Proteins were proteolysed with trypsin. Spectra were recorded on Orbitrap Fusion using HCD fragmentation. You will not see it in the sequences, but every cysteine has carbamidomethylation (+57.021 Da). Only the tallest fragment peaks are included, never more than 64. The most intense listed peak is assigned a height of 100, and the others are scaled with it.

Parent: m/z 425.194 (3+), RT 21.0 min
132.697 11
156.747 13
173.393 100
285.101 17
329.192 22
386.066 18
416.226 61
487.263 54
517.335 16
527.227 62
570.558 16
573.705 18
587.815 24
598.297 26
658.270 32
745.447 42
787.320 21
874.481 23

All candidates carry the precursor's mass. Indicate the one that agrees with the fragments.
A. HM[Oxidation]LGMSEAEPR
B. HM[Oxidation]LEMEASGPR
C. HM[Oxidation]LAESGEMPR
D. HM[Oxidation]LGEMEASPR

HM[Oxidation]LEMEASGPR, candidate B. Matched b and y ions: 1 for A, 7 for B, 1 for C and 1 for D.

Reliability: 0.99
Peaks accounted for:
b2: 285.101
y3: 329.192
y4: 416.226
y5: 487.263
b4: 527.227
y6-H2O: 598.297
b5: 658.270
b6: 787.320